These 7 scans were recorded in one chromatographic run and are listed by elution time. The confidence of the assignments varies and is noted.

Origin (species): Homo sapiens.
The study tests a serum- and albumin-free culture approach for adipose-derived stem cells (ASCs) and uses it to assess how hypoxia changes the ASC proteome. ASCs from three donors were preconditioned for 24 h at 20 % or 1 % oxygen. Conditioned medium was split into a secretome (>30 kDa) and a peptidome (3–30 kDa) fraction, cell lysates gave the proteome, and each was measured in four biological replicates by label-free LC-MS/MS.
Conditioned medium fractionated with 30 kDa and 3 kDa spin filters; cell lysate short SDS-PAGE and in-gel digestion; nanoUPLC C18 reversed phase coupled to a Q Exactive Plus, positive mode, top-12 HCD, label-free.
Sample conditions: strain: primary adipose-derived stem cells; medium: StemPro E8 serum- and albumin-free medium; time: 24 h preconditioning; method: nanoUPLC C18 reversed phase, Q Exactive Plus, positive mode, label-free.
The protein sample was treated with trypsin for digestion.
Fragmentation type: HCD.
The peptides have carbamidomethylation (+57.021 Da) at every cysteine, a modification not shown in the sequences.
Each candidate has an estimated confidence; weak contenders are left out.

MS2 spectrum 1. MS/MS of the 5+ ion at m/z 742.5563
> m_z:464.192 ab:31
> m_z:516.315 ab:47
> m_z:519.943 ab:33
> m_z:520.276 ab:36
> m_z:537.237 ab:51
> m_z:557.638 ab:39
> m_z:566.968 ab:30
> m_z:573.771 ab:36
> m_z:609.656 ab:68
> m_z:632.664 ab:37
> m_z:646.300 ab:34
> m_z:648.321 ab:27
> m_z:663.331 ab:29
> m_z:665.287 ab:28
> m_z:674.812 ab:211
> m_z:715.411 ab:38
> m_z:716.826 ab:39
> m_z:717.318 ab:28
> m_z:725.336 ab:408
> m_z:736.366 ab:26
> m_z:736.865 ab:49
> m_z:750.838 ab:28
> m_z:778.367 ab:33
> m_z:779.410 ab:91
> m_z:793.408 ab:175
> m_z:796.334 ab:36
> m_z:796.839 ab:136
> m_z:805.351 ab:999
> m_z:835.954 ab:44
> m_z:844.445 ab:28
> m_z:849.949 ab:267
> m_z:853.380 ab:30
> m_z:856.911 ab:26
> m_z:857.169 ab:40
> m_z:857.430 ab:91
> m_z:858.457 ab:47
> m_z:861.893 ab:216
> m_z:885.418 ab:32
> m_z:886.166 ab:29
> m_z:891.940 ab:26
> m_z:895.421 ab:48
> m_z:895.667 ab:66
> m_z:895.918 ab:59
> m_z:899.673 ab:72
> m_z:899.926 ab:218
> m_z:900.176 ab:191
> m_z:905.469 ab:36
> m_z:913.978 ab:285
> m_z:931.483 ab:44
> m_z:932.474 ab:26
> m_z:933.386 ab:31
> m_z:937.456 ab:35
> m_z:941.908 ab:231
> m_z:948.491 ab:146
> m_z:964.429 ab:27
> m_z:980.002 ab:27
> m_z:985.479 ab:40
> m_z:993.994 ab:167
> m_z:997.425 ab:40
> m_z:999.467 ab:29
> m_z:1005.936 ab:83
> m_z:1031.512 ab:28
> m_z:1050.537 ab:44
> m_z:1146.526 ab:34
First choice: IGDTWSKKDNRGNLLQCICTGNGRGEWKCER
Conf.: probable
Other contenders: none close
Error: -0.4 ppm | Share of listed intensity explained: 66% | Measured neutral mass: 3707.745 Da
Peak assignments:
805.351,y13++
725.336,y12++
913.978,b16++
849.949,b15++
941.908,y15++
861.893,y14++
674.812,y11++
793.408,b14++
993.994,b17++
796.839,y13-NH3++
1005.936,y16++
609.656,b16+++
537.237,y13+++
736.865,b13++
1050.537,b18++
997.425,y16-NH3++
985.479,b17-NH3++
716.826,y12-NH3++
905.469,b16-NH3++
646.300,y10++
778.367,y5+
933.386,y15-NH3++
464.192,y3+
566.968,b15+++
853.380,y14-NH3++
1031.512,b9+
964.429,y7+

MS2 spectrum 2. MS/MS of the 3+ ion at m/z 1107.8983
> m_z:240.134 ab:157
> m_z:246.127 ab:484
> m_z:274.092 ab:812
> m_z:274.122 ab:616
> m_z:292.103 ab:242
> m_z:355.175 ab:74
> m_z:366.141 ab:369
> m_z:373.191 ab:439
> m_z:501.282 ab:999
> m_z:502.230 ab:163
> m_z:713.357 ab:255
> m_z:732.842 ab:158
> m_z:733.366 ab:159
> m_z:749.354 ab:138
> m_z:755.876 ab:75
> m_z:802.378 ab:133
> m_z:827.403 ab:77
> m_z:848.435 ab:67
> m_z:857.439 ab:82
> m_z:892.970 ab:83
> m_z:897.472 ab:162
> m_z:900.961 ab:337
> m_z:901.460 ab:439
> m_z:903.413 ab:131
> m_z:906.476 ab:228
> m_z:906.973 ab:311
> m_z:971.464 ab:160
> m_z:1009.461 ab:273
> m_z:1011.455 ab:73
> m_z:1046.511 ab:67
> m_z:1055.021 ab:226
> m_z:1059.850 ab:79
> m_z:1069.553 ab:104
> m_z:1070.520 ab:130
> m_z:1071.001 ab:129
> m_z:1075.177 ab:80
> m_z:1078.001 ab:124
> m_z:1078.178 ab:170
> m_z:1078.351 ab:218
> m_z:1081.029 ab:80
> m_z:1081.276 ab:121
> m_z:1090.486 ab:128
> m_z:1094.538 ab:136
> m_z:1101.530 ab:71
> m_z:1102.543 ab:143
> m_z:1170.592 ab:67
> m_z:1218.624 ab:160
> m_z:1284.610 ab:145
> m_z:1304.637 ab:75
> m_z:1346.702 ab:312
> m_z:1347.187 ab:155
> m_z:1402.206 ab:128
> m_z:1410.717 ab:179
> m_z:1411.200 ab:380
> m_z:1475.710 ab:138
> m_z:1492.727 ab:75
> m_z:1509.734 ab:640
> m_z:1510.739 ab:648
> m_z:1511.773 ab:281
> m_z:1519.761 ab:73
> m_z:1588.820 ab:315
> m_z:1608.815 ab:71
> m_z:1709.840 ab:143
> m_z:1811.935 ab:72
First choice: CLVEKGDVAFVKHQTVPQNTGGKNPDPWAK as its M+1 isotope
Conf.: favoured
Other contenders: CLVEKGDVAFVKHQ[Deamidated]TVPQNTGGKNPDPWAK, outside chance; CLVEKGDVAFVKHQTVPQN[Deamidated]TGGKNPDPWAK, outside chance
Measured neutral mass: 3320.673 Da (M+1 peak)
Peak assignments under the best match:
501.282,y4+
1510.739,y14+ M+1
1509.734,y14+
274.122,b2+
246.127,a2+
901.460,b8+
373.191,b3+
1346.702,b12+
906.973,b16++ M+1
713.357,y6+
906.476,b16++
1410.717,b26++
502.230,b4+
897.472,b16-H2O++
1218.624,b11+
1284.610,y12+
1102.543,b10-NH3+
1709.840,y16+
802.378,b7+
1402.206,b26-NH3++
1069.553,y10+
827.403,y7+
1492.727,y14-NH3+
355.175,b3-H2O+
1811.935,b16+
1608.815,y15+
1101.530,b10-H2O+
848.435,b15-NH3++
1170.592,y11+

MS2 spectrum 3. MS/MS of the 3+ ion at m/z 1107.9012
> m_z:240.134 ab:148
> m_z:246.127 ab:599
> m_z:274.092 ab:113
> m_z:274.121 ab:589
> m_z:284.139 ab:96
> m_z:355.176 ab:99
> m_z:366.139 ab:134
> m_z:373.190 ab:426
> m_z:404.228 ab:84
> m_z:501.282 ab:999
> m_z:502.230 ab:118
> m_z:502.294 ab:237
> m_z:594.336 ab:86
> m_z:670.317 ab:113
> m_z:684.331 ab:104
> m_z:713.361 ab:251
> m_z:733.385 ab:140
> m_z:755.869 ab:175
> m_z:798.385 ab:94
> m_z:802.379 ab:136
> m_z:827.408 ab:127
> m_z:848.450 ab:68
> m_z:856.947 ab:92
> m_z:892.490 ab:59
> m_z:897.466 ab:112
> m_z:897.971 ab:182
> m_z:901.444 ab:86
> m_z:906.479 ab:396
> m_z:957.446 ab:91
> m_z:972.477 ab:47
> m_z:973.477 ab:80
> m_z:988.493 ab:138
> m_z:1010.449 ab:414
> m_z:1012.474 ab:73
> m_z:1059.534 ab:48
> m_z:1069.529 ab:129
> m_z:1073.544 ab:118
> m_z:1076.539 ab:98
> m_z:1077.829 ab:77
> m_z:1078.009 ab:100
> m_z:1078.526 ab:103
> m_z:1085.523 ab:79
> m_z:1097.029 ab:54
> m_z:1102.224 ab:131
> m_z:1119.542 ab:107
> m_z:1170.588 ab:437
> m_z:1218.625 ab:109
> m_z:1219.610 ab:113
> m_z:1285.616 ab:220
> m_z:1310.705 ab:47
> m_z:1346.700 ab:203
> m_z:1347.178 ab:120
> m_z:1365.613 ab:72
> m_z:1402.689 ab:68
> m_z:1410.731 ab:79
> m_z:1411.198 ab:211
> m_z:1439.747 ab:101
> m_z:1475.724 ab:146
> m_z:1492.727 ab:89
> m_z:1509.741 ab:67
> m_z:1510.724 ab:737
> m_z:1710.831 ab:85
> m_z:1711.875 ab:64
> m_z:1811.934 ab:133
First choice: CLVEKGDVAFVKHQTVPQN[Deamidated]TGGKNPDPWAK
Conf.: probable
Other contenders: none close
Error: +6.2 ppm | Share of listed intensity explained: 72% | Measured neutral mass: 3320.682 Da
Peak assignments:
501.282,y4+
1510.724,y14+
246.127,a2+
274.121,b2+
1170.588,y11+
373.190,b3+
906.479,b16++
713.361,y6+
1285.616,y12+
1411.198,b26++
1346.700,b12+
897.971,b16-NH3++
755.869,y14++
733.385,b13-H2O++
988.493,y18++
802.379,b7+
1811.934,b16+
1102.224,precursor-NH3+++
1069.529,y10+
827.408,y7+
502.230,b4+
670.317,b6-NH3+
897.466,b16-H2O++
1218.625,b11+
1119.542,b10+
355.176,b3-H2O+
1076.539,b19++
284.139,int(PW)
856.947,b15++
1492.727,y14-H2O+
901.444,b8+
1710.831,y16+
404.228,y3+
1410.731,y26++
1402.689,b26-NH3++
972.477,b9+

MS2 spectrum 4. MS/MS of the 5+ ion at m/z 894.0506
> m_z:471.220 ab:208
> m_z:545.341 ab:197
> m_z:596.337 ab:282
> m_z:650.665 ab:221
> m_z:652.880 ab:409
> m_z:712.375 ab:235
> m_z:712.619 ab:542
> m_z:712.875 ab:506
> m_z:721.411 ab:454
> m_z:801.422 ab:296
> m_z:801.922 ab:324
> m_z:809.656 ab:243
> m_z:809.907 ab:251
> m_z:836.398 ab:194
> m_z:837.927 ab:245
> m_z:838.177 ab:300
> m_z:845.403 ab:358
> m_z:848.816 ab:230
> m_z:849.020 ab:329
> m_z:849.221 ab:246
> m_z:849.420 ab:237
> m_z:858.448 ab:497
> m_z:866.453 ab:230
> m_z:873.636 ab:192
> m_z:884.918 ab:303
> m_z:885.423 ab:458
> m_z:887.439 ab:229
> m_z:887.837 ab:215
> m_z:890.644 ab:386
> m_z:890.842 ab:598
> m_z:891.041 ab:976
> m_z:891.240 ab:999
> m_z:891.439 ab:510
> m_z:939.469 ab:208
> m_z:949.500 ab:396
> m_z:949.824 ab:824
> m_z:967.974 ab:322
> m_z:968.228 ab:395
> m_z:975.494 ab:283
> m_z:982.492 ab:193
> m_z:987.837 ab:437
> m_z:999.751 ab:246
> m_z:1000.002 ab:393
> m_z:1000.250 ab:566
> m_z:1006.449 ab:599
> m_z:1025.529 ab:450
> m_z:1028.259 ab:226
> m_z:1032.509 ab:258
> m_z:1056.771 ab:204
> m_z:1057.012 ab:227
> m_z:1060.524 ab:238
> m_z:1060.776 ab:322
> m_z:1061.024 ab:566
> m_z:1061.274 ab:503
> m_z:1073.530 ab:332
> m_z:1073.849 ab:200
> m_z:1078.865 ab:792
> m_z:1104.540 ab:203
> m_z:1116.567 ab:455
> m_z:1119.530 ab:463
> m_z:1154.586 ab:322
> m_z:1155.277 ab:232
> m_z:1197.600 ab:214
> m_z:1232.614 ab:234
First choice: NLNEKDYELLCLDGTRKPVEEYANCHLARAPNHAVVTR
Conf.: probable
Other contenders: none close
Error: +3.3 ppm | Share of listed intensity explained: 45% | Measured neutral mass: 4465.217 Da
Peak assignments:
891.240,precursor-NH3^5 M+3
891.041,precursor-NH3^5 M+2
1078.865,y28+++
1006.449,b8+
890.842,precursor-NH3^5 M+1
858.448,y15++
1119.530,b9+
1116.567,y29+++
721.411,y13++
1025.529,y27+++
987.837,y26+++
652.880,y12++
949.500,y25+++
890.644,precursor-NH3^5
801.922,y14++ M+1
967.974,b16++
801.422,y14++
975.494,y17++
596.337,y11++
1232.614,b10+
650.665,y17+++
471.220,b4+
1104.540,y19++
545.341,y5+

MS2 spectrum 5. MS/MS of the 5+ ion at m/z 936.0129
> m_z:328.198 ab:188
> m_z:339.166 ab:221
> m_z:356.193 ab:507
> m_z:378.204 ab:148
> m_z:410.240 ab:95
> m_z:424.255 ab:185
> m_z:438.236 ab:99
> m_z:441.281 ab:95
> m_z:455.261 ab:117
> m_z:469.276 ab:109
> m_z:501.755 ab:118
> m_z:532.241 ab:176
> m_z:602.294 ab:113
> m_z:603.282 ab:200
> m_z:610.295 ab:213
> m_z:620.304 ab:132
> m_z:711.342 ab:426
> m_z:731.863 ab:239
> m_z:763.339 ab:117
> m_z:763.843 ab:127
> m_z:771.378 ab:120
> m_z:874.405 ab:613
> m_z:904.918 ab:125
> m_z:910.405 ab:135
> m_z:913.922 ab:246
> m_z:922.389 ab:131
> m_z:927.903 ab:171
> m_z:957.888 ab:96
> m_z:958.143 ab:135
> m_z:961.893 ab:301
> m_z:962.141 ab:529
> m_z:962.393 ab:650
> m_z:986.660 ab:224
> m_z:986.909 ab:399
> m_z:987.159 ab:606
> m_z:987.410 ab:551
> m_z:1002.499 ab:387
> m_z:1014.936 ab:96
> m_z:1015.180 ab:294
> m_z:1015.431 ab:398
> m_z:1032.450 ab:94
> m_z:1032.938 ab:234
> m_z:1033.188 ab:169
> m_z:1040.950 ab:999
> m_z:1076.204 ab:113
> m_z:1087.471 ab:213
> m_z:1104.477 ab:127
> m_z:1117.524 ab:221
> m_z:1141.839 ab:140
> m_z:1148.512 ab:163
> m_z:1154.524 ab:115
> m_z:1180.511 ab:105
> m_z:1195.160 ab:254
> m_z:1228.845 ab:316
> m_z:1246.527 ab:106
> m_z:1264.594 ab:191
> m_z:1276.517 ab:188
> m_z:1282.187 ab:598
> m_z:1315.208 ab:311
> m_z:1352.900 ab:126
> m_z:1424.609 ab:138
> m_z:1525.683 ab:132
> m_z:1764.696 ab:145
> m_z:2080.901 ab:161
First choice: TYLGNALVCTCYGGSRGFNCESKPEAEETCFDKYTGNTYR
Conf.: probable
Other contenders: none close
Error: +2.8 ppm | Share of listed intensity explained: 49% | Measured neutral mass: 4675.028 Da
Peak assignments:
1040.950,y17++
874.405,y7+
1282.187,y32+++
356.193,int(LGNA)
711.342,y6+
1002.499,y8+
1228.845,y31+++
1315.208,y33+++
1195.160,y30+++
1117.524,y9+
610.295,y5+
1087.471,y28+++
603.282,b6-NH3+
1264.594,y10+
532.241,b5-NH3+
927.903,y15++
1148.512,y19++
2080.901,y17+
378.204,b3+
1141.839,y29+++
1424.609,y11+
620.304,b6+
1525.683,y12+
763.843,y12++ M+1
1352.900,y34+++
501.755,y8++
763.339,y12++
602.294,b6-H2O+
1032.450,y17-NH3++

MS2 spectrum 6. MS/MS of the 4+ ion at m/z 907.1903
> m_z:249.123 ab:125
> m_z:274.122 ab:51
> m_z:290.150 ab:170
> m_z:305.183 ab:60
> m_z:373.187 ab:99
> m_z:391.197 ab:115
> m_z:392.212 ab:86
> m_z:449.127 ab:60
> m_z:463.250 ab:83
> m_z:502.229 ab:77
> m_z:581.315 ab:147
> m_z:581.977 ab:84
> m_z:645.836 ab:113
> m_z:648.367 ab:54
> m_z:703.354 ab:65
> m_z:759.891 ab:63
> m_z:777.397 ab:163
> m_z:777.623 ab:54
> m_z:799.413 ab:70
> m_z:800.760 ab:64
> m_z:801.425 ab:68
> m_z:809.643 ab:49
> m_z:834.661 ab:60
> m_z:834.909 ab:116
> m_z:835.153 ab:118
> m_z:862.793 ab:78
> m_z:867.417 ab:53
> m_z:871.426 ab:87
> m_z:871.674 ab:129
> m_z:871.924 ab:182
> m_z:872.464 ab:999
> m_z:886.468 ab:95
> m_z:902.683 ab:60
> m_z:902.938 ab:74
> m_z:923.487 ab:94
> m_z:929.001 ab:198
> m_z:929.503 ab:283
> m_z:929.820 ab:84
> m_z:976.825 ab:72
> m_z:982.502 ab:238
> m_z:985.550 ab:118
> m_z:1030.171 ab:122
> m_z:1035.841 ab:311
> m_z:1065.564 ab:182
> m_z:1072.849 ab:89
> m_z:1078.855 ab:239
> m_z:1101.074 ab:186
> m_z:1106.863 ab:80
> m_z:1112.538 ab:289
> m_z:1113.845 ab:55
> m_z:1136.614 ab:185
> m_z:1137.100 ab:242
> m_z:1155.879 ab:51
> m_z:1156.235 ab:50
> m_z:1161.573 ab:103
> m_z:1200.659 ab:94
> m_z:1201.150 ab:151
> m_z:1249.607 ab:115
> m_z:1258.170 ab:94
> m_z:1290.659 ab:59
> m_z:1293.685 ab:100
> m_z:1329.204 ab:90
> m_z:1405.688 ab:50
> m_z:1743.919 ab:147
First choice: AAFTECCQAADKAACLLPKLDELRDEGKASSAK as its M+1 isotope
Conf.: probable
Other contenders: none close
Share of listed intensity explained: 82% | Measured neutral mass: 3624.732 Da (M+1 peak)
Peak assignments:
872.464,y16++
1035.841,y28+++
1112.538,y30+++
929.503,y17++ M+1
1078.855,y29+++
982.502,y27+++
929.001,y17++
1101.074,y20++
1136.614,y21++
1065.564,y19++
871.924,y31++++ M+2
290.150,b3+
777.397,y8+
1743.919,y16+
581.315,y11++
871.674,y31++++ M+1
249.123,int(FT)
985.550,y18++
835.153,y30++++ M+2
834.909,y30++++ M+1
391.197,b4+
645.836,y12++
1161.573,y31+++
1293.685,y24++
373.187,b4-H2O+
886.468,y25+++
1258.170,y23++
1200.659,y22++
1329.204,y25++
871.426,y31++++
392.212,y4+
581.977,y16+++
463.250,y5+
862.793,y24+++
502.229,b5-H2O+
902.938,precursor-NH3++++ M+1
703.354,y13++
800.760,y22+++
759.891,y14++
834.661,y30++++
449.127,int(CCQ)
902.683,precursor-NH3++++
305.183,y3+
1290.659,y12+
648.367,y7+
274.122,int(CL)
1405.688,y13+

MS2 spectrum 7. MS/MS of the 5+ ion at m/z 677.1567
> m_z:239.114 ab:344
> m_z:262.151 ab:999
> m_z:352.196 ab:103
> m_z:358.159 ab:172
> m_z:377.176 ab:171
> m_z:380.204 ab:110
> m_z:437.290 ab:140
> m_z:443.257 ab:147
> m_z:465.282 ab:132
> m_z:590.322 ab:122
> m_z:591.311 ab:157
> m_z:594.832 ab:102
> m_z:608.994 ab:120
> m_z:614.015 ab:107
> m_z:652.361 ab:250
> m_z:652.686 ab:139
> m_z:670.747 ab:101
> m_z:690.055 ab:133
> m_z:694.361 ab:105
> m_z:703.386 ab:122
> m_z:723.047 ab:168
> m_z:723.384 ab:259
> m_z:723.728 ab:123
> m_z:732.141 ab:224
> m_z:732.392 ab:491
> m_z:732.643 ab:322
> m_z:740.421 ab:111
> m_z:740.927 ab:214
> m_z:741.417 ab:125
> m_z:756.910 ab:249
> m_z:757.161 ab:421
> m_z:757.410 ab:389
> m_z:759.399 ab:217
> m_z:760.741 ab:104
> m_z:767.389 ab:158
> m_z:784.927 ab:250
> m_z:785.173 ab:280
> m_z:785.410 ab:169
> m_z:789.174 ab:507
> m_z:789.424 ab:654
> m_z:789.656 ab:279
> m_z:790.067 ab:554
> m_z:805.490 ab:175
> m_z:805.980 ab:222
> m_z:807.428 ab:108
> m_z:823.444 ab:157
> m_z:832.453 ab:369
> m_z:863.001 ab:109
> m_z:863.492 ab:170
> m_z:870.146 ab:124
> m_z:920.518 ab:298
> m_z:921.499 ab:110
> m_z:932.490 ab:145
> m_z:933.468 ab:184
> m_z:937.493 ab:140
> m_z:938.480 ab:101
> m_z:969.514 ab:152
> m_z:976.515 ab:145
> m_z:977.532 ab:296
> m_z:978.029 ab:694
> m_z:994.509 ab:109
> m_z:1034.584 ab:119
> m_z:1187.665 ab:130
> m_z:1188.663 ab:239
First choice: DLEVDTTLKSLSQQIENIRSPEGSRKNPAR
Conf.: uncertain
Other contenders: none close
Measured neutral mass: 3380.747 Da
Peak assignments:
832.453,y22+++
723.384,y19+++ M+1
358.159,b3+
723.047,y19+++
591.311,y11-NH3++
443.257,y8++
976.515,y17++
870.146,y23+++
760.741,y20+++